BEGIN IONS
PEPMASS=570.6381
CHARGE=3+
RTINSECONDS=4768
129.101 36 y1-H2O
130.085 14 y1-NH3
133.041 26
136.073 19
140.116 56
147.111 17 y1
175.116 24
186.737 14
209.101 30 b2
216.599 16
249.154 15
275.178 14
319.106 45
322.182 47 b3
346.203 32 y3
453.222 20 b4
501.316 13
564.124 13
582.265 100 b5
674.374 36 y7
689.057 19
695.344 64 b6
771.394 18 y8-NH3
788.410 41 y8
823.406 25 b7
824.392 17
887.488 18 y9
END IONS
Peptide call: AHLMEIQVNGGTIAQK 0.99
Modified residues: none
Elemental formula: C73H124N22O23S
Calculated monoisotopic mass: 1708.8930 Da
Mass error: -0.3 ppm
Explained intensity: 63%
Cleavages seen: 10 of 15
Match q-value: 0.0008
Order taken from the database: A1-H2, G10-I13, A14-Q15

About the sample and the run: Experimental condition: organism: Nicotiana benthamiana. Digested with trypsin. Acquired on Orbitrap Exploris 480 with HCD.